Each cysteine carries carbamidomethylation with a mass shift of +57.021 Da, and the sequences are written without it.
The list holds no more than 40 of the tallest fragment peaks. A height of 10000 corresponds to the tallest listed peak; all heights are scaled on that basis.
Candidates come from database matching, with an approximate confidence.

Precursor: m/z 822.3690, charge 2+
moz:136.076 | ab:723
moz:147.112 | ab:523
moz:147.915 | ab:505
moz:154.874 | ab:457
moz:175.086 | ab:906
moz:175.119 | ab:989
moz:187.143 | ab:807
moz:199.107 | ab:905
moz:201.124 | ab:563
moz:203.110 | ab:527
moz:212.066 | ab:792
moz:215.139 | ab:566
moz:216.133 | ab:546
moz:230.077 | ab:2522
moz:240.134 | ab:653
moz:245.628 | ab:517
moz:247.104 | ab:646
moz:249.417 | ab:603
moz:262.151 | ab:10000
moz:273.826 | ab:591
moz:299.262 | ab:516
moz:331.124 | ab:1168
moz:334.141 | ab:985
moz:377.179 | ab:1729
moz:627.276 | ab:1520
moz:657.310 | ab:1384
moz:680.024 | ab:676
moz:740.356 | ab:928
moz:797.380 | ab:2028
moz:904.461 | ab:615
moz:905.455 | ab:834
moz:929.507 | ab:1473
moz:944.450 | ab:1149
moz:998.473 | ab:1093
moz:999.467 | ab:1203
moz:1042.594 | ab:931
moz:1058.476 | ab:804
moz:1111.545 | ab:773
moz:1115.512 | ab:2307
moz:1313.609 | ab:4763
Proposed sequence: DNTPTGNFGISYN(deam)SR
Confidence in the match: 99%
Also possible: none
Modified residues: deamidation on N13
Intensity explained: 65%
Protein match: Uncharacterized protein (Fjoh_0601, A5FMD1)
Taxon: Flavobacterium johnsoniae
Observed mass: 1642.723 Da
Residues the ladder does not order: D1-N2, P4-T5, G6-N7, S11-Y12
Assigned peaks:
moz:136.076 | ab:723 | annotation:immonium Y
moz:147.112 | ab:523 | annotation:unassigned
moz:147.915 | ab:505 | annotation:unassigned
moz:154.874 | ab:457 | annotation:unassigned
moz:175.086 | ab:906 | annotation:unassigned
moz:175.119 | ab:989 | annotation:y1
moz:187.143 | ab:807 | annotation:unassigned
moz:199.107 | ab:905 | annotation:int(TP)
moz:201.124 | ab:563 | annotation:int(IS)
moz:203.110 | ab:527 | annotation:unassigned
moz:212.066 | ab:792 | annotation:b2-H2O
moz:215.139 | ab:566 | annotation:unassigned
moz:216.133 | ab:546 | annotation:unassigned
moz:230.077 | ab:2522 | annotation:b2
moz:240.134 | ab:653 | annotation:unassigned
moz:245.628 | ab:517 | annotation:unassigned
moz:247.104 | ab:646 | annotation:unassigned
moz:249.417 | ab:603 | annotation:unassigned
moz:262.151 | ab:10000 | annotation:y2
moz:273.826 | ab:591 | annotation:unassigned
moz:299.262 | ab:516 | annotation:unassigned
moz:331.124 | ab:1168 | annotation:b3
moz:334.141 | ab:985 | annotation:unassigned
moz:377.179 | ab:1729 | annotation:y3
moz:627.276 | ab:1520 | annotation:y5
moz:657.310 | ab:1384 | annotation:y12 2+
moz:680.024 | ab:676 | annotation:unassigned
moz:740.356 | ab:928 | annotation:y6
moz:797.380 | ab:2028 | annotation:y7
moz:904.461 | ab:615 | annotation:unassigned
moz:905.455 | ab:834 | annotation:unassigned
moz:929.507 | ab:1473 | annotation:unassigned
moz:944.450 | ab:1149 | annotation:y8
moz:998.473 | ab:1093 | annotation:unassigned
moz:999.467 | ab:1203 | annotation:unassigned
moz:1042.594 | ab:931 | annotation:unassigned
moz:1058.476 | ab:804 | annotation:unassigned
moz:1111.545 | ab:773 | annotation:unassigned
moz:1115.512 | ab:2307 | annotation:y10
moz:1313.609 | ab:4763 | annotation:y12

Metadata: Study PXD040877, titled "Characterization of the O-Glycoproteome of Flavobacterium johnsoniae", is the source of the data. Source organism: Flavobacterium johnsoniae UW101. Experimental condition: strain: UW101; extract: SDS-PAGE gel bands, trypsin digest. Protease: trypsin. Acquisition was done on Orbitrap Fusion Lumos.